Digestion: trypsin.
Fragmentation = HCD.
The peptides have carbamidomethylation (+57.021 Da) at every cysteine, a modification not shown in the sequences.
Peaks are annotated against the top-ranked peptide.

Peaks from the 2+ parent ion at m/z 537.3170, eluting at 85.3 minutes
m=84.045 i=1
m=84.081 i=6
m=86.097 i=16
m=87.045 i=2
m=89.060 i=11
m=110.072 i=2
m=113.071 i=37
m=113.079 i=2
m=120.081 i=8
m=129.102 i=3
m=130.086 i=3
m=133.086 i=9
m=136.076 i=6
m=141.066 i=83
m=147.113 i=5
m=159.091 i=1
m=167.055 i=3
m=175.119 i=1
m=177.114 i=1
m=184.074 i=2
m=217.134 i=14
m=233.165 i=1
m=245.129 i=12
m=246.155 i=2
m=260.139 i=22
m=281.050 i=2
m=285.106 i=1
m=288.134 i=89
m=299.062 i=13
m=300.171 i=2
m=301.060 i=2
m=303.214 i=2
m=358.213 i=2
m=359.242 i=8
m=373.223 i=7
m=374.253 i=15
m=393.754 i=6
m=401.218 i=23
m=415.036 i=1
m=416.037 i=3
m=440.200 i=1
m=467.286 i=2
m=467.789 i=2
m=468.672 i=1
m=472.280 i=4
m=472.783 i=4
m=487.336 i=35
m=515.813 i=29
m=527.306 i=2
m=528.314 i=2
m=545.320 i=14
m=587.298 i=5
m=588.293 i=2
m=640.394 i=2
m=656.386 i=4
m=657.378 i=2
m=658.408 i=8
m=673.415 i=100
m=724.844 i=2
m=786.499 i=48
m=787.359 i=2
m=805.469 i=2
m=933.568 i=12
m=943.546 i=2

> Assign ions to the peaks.
K-17 immonium (84.081), L/I immonium (86.097), a1 (113.071), F immonium (120.081), y1-18 (129.102), y1-17 (130.086), b1 (141.066), y1 (147.113), W immonium (159.091), a2 (260.139), b2 (288.134), int(LW) (300.171), y2 (303.214), a3 (373.223), y3 (374.253), y6^2 (393.754), b3 (401.218), y7^2 (467.286), y4 (487.336), int(WLAR) (527.306), precursor-18^2 (528.314), b4 (587.298), y5-17 (656.386), y5 (673.415), y6 (786.499), y7 (933.568)

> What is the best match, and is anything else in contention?
[+43.0058]-PFLWLARK (99%)

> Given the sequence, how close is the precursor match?
Error in ppm: +1.2 (calculated m/z 537.3164).

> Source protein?
GTP-binding nuclear protein Ran (RAN, P62826), residues 160 to 167.

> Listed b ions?
b1, b2, b3 and b4.